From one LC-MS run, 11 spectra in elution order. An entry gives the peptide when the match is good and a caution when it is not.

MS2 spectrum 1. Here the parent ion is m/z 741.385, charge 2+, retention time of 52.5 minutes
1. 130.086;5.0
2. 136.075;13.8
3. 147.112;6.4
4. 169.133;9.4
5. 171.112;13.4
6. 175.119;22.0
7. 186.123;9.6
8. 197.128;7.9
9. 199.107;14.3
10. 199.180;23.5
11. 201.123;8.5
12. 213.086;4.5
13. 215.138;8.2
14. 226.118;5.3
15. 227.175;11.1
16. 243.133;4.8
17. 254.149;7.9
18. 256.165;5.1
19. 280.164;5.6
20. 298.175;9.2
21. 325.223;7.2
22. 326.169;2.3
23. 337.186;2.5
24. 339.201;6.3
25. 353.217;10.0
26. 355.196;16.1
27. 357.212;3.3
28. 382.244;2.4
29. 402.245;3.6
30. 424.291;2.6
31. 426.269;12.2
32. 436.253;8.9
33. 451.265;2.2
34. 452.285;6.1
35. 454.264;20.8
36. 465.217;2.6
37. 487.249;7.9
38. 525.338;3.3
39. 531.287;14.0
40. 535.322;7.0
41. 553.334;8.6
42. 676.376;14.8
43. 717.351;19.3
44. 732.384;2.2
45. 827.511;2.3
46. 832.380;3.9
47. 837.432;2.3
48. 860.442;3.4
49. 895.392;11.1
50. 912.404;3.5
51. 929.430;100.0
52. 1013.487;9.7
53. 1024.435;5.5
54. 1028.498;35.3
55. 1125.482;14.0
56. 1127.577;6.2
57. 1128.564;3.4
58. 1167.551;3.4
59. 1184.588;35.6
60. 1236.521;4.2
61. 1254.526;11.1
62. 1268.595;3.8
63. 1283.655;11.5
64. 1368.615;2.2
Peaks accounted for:
| m/z | ion |
|---|---|
| 175.119 | y1 +R |
| 402.245 | y3 +LN |
| 531.287 | y4 +E |
| 717.351 | y6 +AD |
| 832.380 | y7 +N(+0.98) |
| 929.430 | y8 +P |
| 465.217 | y8++ |
| 1028.498 | y9 +V |
| 1184.588 | y11 +GV |
| 1283.655 | y12 +V |
| 199.107 | b2 +TP |
| 298.175 | b3 +V |
| 355.196 | b4 +G |
| 454.264 | b5 +V |
| 553.334 | b6 +V |
| 912.404 | y8-NH3 |
| 1167.551 | y11-NH3 |
| 280.164 | b3-H2O |
| 337.186 | b4-H2O |
| 436.253 | b5-H2O |
| 535.322 | b6-H2O |
| 171.112 | a2 |
| 426.269 | a5 |
| 525.338 | a6 |
| 169.133 | internal-PV-CO |
| 197.128 | internal-PV |
| 213.086 | internal-PN(+0.98) |
| 215.138 | internal-EL-CO |
| 243.133 | internal-EL |
| 254.149 | internal-PVG |
| 256.165 | internal-VGV |
| 353.217 | internal-PVGV |
| 452.285 | internal-PVGVV |
Peptide candidates:
1. TPVGVVPN(+0.98)ADELNR (prob. 0.99)
Bond coverage: 10 of 13
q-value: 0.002
Measured neutral mass: 1480.755 Da
Order not fixed by the main ion series: T1-P2, A9-D10, L12-N13

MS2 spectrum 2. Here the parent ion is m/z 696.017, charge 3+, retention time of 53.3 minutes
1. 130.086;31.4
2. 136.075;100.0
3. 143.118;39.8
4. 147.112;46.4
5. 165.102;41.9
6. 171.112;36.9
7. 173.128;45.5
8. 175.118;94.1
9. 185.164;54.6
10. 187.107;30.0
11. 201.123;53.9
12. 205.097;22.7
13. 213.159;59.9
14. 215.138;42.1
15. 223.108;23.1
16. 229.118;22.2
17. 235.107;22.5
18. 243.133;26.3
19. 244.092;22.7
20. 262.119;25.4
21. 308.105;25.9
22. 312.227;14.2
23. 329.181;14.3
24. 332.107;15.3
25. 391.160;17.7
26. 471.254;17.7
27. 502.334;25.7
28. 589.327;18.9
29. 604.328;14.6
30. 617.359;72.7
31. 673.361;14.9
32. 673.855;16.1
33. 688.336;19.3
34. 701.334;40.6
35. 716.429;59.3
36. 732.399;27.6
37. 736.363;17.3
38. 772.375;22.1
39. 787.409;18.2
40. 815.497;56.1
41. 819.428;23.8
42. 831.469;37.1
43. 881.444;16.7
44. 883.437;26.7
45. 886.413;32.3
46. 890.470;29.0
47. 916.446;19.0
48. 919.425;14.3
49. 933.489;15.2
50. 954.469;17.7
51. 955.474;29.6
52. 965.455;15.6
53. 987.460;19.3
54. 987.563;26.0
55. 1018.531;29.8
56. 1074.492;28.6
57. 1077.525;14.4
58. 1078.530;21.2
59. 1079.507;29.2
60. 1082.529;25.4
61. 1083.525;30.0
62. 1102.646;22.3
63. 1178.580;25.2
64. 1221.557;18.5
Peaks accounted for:
| m/z | ion |
|---|---|
| 147.112 | y1 +K |
| 502.334 | y5 |
| 617.359 | y6 +N(+0.98) |
| 716.429 | y7 +V |
| 815.497 | y8 +V |
| 1102.646 | y11 +SSI |
| 673.855 | y13++ +DE |
| 205.097 | b2 +FG |
| 262.119 | b3 +G |
| 391.160 | b4 +E |
| 130.086 | y1-NH3 |
| 244.092 | internal-GGE |
| 312.227 | internal-IVV |
| 332.107 | internal-DES |
| 136.075 | imm. Y |
Peptide candidates:
1. FGGEVSYDESSIVVN(+0.98)GKAVK (prob. 0.99)
Bond coverage: 10 of 19
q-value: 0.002
Measured neutral mass: 2085.029 Da
Order not fixed by the main ion series: F1-G2, V5-Y7, D8-E9, S10-I12, G16-V19

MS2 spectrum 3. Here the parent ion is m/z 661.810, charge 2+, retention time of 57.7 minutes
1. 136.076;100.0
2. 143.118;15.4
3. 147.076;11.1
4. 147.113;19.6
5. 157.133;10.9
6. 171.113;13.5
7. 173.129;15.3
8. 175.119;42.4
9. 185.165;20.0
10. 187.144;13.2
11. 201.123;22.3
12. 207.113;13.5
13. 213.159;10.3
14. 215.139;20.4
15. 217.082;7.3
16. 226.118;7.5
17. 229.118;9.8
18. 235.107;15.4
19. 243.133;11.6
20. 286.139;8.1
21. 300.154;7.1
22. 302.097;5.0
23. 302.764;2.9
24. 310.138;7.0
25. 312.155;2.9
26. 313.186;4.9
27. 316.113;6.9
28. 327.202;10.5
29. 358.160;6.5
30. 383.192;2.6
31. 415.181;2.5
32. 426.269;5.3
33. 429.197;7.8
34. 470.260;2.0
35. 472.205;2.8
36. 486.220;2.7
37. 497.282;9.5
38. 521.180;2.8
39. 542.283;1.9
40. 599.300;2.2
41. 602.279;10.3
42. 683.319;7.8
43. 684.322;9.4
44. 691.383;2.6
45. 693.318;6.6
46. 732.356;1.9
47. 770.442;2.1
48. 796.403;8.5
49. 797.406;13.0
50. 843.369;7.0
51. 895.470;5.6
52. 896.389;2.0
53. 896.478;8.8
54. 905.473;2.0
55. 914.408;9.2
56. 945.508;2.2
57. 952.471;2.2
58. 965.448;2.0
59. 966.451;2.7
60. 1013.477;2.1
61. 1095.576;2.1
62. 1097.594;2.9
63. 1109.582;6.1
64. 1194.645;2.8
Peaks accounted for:
| m/z | ion |
|---|---|
| 147.076 | y2 +AG |
| 310.138 | y3 +Y |
| 965.448 | y10 |
| 243.133 | b2 +IE |
| 358.160 | b3 +D |
| 429.197 | b4 +A |
| 542.283 | b5 +L |
| 599.300 | b6 +G |
| 843.369 | b8 +ED |
| 914.408 | b9 +A |
| 1013.477 | b10 +V |
| 896.389 | b9-H2O |
| 215.139 | a2 |
| 286.139 | internal-DAV |
| 300.154 | internal-DAL |
| 302.097 | internal-GED |
| 316.113 | internal-EDA |
| 415.181 | internal-LGED |
| 136.076 | imm. Y |
Peptide candidates:
1. IEDALGEDAVYAG (prob. 0.98)
Bond coverage: 9 of 12
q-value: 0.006
Measured neutral mass: 1321.605 Da
Order not fixed by the main ion series: I1-E2, E7-D8, A12-G13

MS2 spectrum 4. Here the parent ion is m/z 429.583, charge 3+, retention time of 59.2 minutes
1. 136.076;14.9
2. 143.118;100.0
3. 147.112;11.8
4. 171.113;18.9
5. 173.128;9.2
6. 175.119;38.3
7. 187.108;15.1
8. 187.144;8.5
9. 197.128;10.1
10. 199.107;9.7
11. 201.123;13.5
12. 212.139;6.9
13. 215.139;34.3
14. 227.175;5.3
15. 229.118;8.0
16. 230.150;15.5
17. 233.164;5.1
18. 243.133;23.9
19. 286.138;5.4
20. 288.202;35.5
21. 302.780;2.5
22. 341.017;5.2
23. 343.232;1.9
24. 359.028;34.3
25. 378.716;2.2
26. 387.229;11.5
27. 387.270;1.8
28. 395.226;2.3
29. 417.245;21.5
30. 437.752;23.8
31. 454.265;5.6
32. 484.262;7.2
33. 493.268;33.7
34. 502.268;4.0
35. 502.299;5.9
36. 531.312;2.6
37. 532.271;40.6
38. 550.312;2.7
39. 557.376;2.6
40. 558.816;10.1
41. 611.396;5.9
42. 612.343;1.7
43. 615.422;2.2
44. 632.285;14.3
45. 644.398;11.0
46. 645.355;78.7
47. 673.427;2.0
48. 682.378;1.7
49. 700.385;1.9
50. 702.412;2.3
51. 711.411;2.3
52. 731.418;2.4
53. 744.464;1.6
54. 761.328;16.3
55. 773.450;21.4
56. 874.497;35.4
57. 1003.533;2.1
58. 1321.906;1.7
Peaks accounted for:
| m/z | ion |
|---|---|
| 175.119 | y1 +R |
| 288.202 | y2 +L |
| 417.245 | y3 +E |
| 532.271 | y4 +N(+0.98) |
| 645.355 | y5 +L |
| 773.450 | y6 +K |
| 387.229 | y6++ |
| 874.497 | y7 +T |
| 437.752 | y7++ |
| 1003.533 | y8 +E |
| 502.268 | y8++ |
| 558.816 | y9++ +L |
| 171.113 | b2 +GL |
| 378.716 | y6-NH3++ |
| 493.268 | y8-H2O++ |
| 395.226 | b4-H2O |
| 143.118 | a2 |
| 201.123 | internal-LN(+0.98)-CO |
| 212.139 | internal-TK-H2O |
| 215.139 | internal-LE-CO |
| 227.175 | internal-LL |
| 229.118 | internal-LN(+0.98) |
| 230.150 | internal-TK |
| 243.133 | internal-LE |
| 343.232 | internal-TKL |
Peptide candidates:
1. GLLETKLN(+0.98)ELR (prob. 0.99)
Bond coverage: 9 of 10
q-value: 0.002
Measured neutral mass: 1285.727 Da
Order not fixed by the main ion series: G1-L2

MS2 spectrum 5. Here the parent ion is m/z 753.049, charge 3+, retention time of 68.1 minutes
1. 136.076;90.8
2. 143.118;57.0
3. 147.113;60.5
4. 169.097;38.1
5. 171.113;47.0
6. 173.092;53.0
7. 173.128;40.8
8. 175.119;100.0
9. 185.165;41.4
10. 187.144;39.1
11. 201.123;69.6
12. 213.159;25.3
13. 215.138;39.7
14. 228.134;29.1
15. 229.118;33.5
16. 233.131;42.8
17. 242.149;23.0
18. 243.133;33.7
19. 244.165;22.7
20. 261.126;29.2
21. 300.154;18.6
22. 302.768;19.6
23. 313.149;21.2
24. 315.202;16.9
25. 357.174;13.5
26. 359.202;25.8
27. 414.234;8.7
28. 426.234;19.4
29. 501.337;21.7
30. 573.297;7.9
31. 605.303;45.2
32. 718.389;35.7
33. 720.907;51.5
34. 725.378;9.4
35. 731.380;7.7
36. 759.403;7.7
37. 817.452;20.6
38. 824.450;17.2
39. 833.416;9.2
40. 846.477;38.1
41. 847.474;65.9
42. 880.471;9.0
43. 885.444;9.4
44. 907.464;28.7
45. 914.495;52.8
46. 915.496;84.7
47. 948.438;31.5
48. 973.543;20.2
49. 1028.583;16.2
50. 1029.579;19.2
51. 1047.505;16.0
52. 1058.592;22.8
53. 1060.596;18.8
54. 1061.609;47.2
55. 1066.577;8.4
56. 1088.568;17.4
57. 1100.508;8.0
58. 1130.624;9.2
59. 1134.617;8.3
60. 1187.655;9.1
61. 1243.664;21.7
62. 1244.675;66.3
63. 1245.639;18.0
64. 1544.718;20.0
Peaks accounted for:
| m/z | ion |
|---|---|
| 175.119 | y1 +R |
| 359.202 | y3 +SP |
| 573.297 | y5 +DV |
| 833.416 | y7 +LM(+15.99) |
| 948.438 | y8 +D |
| 1047.505 | y9 +V |
| 201.123 | b2 +VT |
| 725.378 | b8 |
| 824.450 | b9 +V |
| 173.128 | a2 |
| 731.380 | precursor-CH4SO+++ |
Peptide candidates:
1. VTGGEPALVAADQVDLM(+15.99)DVSPR isolated at M+1 (prob. 0.90)
Bond coverage: 9 of 21
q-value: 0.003
Measured neutral mass: 2256.125 Da (M+1 peak)
Order not fixed by the main ion series: V1-T2, G3-L8, A10-Q13, L16-M17, D18-V19, S20-P21

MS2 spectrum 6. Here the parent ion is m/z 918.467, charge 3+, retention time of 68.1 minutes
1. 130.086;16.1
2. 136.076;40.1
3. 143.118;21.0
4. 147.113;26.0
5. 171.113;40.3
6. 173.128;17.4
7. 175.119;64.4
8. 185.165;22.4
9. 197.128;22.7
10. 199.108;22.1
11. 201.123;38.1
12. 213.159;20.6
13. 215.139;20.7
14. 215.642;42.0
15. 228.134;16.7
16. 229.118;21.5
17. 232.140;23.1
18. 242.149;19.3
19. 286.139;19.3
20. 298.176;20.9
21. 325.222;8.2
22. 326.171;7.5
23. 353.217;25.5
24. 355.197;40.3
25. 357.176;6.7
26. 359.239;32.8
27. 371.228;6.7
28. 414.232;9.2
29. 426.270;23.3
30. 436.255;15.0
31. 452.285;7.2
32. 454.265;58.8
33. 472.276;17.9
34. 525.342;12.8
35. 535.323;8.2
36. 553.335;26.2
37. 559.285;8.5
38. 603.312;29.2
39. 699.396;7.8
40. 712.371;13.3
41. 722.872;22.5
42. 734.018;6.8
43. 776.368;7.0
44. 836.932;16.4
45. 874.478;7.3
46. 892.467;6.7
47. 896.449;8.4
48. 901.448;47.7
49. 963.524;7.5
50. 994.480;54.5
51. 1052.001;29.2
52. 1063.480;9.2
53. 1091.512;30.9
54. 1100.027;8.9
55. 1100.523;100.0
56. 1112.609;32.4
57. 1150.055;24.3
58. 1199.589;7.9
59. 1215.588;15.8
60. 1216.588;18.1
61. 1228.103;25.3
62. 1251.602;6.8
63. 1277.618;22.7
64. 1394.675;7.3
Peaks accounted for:
| m/z | ion |
|---|---|
| 175.119 | y1 +R |
| 359.239 | y3 +LA |
| 603.312 | y5 +ED |
| 722.872 | y13++ |
| 836.932 | y15++ +LN(+0.98) |
| 901.448 | y16++ +E |
| 994.480 | y18++ +AD |
| 1100.027 | y20++ +PN |
| 199.108 | b2 +TP |
| 298.176 | b3 +V |
| 355.197 | b4 +G |
| 454.265 | b5 +V |
| 553.335 | b6 +V |
| 1091.512 | y20-NH3++ |
| 436.255 | b5-H2O |
| 535.323 | b6-H2O |
| 171.113 | a2 |
| 426.270 | a5 |
| 525.342 | a6 |
| 242.149 | internal-GLA |
| 353.217 | internal-PVGV |
| 452.285 | internal-PVGVV |
| 1100.523 | y20++ M+1 |
Peptide candidates:
1. TPVGVVPNADELN(+0.98)REGLAISDEDLAR isolated at M+2 (prob. 0.90)
Bond coverage: 12 of 25
Measured neutral mass: 2752.379 Da (M+2 peak)
Order not fixed by the main ion series: T1-P2, P7-N8, A9-D10, L12-N13, R14-D21, E22-D23, L24-A25

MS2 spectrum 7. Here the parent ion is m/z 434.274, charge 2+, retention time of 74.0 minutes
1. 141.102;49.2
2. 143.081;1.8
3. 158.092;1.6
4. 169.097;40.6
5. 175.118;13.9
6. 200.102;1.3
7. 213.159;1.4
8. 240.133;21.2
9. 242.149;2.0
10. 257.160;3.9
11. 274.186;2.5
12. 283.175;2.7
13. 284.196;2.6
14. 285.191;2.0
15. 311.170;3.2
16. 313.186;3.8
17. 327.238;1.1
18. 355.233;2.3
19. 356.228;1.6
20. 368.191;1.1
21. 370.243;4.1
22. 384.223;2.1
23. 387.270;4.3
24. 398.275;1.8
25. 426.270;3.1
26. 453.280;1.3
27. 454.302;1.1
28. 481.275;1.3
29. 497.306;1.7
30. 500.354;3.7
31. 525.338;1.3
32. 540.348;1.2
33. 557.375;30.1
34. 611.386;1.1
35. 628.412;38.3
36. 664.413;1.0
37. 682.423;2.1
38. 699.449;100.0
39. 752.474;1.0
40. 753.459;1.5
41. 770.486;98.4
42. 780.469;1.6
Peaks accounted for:
| m/z | ion |
|---|---|
| 175.118 | y1 +R |
| 274.186 | y2 +V |
| 387.270 | y3 +L |
| 500.354 | y4 +L |
| 557.375 | y5 +G |
| 628.412 | y6 +A |
| 699.449 | y7 +A |
| 770.486 | y8 +A |
| 169.097 | b2 +PA |
| 240.133 | b3 +A |
| 311.170 | b4 +A |
| 368.191 | b5 +G |
| 481.275 | b6 +L |
| 158.092 | y1-NH3 |
| 257.160 | y2-NH3 |
| 370.243 | y3-NH3 |
| 540.348 | y5-NH3 |
| 611.386 | y6-NH3 |
| 682.423 | y7-NH3 |
| 753.459 | y8-NH3 |
| 141.102 | a2 |
| 283.175 | a4 |
| 453.280 | a6 |
| 143.081 | internal-AA |
| 200.102 | internal-AAG |
| 213.159 | internal-LV |
| 242.149 | internal-AGL |
| 284.196 | internal-GLL |
| 313.186 | internal-AAGL |
| 355.233 | internal-AGLL |
Peptide candidates:
1. PAAAGLLVR (prob. 0.99)
Bond coverage: 8 of 8
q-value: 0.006
Measured neutral mass: 866.533 Da
Order not fixed by the main ion series: none

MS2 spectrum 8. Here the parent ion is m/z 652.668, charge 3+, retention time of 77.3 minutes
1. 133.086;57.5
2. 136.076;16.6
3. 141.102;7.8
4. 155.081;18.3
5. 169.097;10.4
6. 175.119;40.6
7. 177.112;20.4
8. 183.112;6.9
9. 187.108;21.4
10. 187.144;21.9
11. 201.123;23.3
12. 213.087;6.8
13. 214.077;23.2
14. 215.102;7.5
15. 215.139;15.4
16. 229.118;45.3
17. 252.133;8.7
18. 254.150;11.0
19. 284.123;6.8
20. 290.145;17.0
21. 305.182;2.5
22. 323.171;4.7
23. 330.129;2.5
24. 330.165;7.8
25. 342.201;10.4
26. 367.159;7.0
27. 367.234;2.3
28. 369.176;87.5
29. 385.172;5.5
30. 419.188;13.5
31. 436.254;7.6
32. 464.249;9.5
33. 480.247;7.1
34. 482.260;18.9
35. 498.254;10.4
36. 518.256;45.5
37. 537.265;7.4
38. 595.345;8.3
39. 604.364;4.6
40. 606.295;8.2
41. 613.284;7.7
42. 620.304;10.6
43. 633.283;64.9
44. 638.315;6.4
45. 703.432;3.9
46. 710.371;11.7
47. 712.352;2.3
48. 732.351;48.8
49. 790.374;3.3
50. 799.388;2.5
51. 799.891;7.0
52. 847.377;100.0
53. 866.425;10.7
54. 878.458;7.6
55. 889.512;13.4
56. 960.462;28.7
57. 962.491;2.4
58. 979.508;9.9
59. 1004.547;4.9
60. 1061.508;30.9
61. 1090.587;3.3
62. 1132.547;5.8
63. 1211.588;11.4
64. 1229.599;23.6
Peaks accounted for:
| m/z | ion |
|---|---|
| 175.119 | y1 +R |
| 290.145 | y2 +D |
| 419.188 | y3 +E |
| 518.256 | y4 +V |
| 633.283 | y5 +D |
| 732.351 | y6 +V |
| 847.377 | y7 +D |
| 960.462 | y8 +I |
| 1061.508 | y9 +T |
| 229.118 | b2 +ID |
| 342.201 | b3 +L |
| 595.345 | b6 +PGV |
| 710.371 | b7 +D |
| 201.123 | a2 |
| 155.081 | internal-PG |
| 187.108 | internal-VD-CO |
| 187.144 | internal-TI-CO |
| 213.087 | internal-DP |
| 215.102 | internal-VD |
| 215.139 | internal-TI |
| 254.150 | internal-PGV |
| 330.129 | internal-DVD |
| 330.165 | internal-TID |
| 367.234 | internal-LPGV |
| 369.176 | internal-PGVD |
Peptide candidates:
1. IDLPGVDPSTIDVDVEDR isolated at M+1 (prob. 0.90)
Bond coverage: 13 of 17
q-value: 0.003
Measured neutral mass: 1954.982 Da (M+1 peak)
Order not fixed by the main ion series: I1-D2, P4-V6, P8-S9

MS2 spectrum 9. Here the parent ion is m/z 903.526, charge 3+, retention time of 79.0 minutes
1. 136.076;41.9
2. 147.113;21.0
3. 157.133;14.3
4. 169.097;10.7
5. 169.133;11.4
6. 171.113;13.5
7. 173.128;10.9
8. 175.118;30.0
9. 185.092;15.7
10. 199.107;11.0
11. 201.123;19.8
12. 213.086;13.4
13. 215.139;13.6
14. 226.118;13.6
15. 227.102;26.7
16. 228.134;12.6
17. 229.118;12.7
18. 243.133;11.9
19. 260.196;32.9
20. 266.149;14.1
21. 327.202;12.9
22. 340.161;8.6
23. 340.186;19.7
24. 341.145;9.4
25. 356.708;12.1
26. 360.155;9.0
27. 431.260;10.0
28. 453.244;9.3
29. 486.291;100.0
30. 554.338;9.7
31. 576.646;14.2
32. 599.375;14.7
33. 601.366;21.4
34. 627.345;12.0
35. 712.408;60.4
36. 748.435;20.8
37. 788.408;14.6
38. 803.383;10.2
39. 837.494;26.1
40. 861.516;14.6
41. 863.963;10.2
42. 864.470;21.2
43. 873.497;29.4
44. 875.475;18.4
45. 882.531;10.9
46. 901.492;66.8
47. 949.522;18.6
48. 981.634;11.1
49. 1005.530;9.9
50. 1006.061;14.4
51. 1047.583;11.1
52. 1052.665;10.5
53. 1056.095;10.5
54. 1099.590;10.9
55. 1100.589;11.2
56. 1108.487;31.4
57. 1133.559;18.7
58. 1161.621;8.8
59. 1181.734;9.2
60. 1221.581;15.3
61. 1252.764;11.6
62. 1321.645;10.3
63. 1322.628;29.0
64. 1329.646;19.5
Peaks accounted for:
| m/z | ion |
|---|---|
| 147.113 | y1 +K |
| 260.196 | y2 +L |
| 486.291 | y4 +PE |
| 599.375 | y5 +I |
| 981.634 | y9 |
| 1052.665 | y10 +A |
| 554.338 | b6 |
| 788.408 | b8 +SM(+15.99) |
| 901.492 | b9 +I |
| 1099.590 | b11 +PT |
| 863.963 | b18++ |
| 837.494 | b9-CH4SO |
| 873.497 | a9 |
| 327.202 | internal-PTK |
| 340.186 | internal-IPE |
| 864.470 | b18++ M+1 |
| 1100.589 | b11 M+1 |
Peptide candidates:
1. ARAAALSM(+15.99)IPTKTGAAQAVALVIPELK isolated at M+1 (prob. 0.70)
2. ARAAALSM(+15.99)IPTKTGAAQ(+0.98)AVALVIPELK (prob. 0.20)
A deamidated peptide is hard to tell from a heavier isotope of the unmodified one.
Measured neutral mass: 2707.556 Da (M+1 peak)

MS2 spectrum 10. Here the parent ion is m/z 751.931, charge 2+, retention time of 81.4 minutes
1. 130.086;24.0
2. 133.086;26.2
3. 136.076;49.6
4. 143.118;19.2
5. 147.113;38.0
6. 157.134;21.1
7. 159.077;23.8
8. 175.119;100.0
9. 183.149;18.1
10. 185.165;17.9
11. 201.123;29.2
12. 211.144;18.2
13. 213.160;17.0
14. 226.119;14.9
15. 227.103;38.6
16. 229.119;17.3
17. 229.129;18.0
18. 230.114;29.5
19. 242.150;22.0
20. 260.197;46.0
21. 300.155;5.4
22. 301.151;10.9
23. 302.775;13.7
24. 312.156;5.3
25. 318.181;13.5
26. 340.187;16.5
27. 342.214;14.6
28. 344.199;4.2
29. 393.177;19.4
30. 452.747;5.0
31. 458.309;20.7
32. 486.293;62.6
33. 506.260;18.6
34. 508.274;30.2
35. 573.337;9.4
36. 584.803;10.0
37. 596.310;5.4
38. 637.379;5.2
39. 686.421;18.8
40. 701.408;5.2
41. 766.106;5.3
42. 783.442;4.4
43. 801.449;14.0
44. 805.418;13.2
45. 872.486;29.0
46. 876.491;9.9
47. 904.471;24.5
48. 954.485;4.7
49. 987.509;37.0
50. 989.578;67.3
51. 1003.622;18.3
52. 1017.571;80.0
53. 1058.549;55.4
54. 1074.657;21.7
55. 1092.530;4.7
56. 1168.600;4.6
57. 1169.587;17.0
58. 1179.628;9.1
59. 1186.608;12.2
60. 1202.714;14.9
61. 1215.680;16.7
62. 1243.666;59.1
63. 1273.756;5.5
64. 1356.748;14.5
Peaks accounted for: no assignments
Peptide candidates: no reliable match
Measured neutral mass: 1501.847 Da

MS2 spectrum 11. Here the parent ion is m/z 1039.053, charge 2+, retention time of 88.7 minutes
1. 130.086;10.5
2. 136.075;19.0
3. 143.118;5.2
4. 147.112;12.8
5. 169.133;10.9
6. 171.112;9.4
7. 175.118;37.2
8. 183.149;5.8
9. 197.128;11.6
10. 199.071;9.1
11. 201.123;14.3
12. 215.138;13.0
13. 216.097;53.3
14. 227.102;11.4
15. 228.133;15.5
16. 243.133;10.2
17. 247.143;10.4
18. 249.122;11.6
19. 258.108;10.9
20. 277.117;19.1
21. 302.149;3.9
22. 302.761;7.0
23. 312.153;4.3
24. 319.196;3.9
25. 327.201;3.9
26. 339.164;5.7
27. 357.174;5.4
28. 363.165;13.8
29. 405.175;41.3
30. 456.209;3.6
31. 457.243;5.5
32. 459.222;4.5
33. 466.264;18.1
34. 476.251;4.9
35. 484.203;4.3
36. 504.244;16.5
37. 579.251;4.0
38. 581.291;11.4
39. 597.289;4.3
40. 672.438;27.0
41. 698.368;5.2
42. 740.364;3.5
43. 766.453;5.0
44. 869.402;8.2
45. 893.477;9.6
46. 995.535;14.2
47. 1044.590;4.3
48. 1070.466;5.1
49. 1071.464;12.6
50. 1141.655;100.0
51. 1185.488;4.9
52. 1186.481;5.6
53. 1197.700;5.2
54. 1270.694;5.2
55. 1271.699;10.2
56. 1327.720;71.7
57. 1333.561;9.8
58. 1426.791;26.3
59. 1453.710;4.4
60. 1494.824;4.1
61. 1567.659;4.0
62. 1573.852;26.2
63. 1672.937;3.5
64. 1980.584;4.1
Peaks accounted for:
| m/z | ion |
|---|---|
| 175.118 | y1 +R |
| 672.438 | y6 |
| 1044.590 | y10 |
| 1141.655 | y11 +P |
| 1270.694 | y12 +E |
| 1327.720 | y13 +G |
| 1426.791 | y14 +V |
| 1573.852 | y15 +F |
| 1672.937 | y16 +V |
| 277.117 | b2 +FQ(+0.98) |
| 405.175 | b3 +Q |
| 504.244 | b4 +V |
| 249.122 | a2 |
| 476.251 | a4 |
| 143.118 | internal-VA-CO |
| 171.112 | internal-VA |
| 201.123 | internal-TV |
| 227.102 | internal-EP |
| 228.133 | internal-QV |
| 247.143 | internal-VF |
| 258.108 | internal-Q(+0.98)Q |
| 357.174 | internal-Q(+0.98)QV |
Peptide candidates:
1. FQ(+0.98)QVFVGEPSVADTVAILR (prob. 0.98)
Bond coverage: 10 of 18
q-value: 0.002
Measured neutral mass: 2076.091 Da
Order not fixed by the main ion series: F1-Q2, S10-D13, T14-L18

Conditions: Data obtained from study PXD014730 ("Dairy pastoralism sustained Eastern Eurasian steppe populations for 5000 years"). Dental calculus demineralized, proteins extracted with a modified SP3 protocol, digested and analysed by LC-MS/MS on a Thermo Q Exactive. Recorded for this sample: organism: Homo sapiens (ancient); material: dental calculus; extract: demineralized, SP3 protein extraction. The digest was prepared with trypsin. Spectrometer: Q Exactive.